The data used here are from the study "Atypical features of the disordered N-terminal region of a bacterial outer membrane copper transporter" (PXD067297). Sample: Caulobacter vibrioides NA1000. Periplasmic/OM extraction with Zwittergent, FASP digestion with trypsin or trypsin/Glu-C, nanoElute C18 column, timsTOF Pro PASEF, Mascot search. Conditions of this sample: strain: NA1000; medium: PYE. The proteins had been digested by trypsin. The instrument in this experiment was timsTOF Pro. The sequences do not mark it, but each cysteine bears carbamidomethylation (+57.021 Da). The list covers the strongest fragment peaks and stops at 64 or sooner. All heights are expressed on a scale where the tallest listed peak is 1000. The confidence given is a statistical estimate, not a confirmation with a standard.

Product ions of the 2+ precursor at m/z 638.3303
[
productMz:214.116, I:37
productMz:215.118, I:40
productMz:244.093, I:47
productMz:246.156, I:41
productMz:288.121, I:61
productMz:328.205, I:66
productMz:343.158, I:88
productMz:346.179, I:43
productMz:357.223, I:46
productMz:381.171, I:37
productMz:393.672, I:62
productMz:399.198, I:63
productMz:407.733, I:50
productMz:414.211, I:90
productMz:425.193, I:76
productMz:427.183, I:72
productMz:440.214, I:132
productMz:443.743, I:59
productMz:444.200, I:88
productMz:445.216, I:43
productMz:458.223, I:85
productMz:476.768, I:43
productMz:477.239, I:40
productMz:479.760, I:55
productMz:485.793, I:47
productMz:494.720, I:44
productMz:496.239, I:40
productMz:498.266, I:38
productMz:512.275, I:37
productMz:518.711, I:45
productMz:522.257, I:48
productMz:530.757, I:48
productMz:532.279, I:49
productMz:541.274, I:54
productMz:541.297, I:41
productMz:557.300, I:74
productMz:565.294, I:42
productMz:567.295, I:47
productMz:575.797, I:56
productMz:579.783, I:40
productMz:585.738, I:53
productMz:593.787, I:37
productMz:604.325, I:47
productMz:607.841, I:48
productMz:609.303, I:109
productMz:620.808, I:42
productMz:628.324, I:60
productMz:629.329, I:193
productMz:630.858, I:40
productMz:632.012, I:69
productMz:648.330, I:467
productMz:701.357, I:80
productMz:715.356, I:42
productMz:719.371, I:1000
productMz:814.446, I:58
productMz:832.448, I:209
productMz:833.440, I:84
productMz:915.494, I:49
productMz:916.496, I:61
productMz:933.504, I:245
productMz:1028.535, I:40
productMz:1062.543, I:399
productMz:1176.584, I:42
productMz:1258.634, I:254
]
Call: VNETLASGETVR
P(correct): 0.99
Modified residues: none | Chemical formula: C52H90N16O21 | Precursor mass error: -0.5 ppm | Bond coverage: 7 of 11 | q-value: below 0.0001
Explained peaks: y6 (648.33) | y7 (719.37) | y8 (832.45) | y9 (933.50) | y10 (1062.54) | y11 (1176.58) | b2 (214.12) | b3 (343.16) | b4 (444.20) | b5 (557.30) | b6 (628.32) | b7 (715.36) | y3-H2O (357.22) | y7-H2O (701.36) | y8-H2O (814.45) | y9-H2O (915.49) | y11-H2O 2+ (579.78) | b4-NH3 (427.18) | parent-H2O 2+ (629.33) | internal NE (244.09) | internal GET (288.12) | internal NETL (458.22)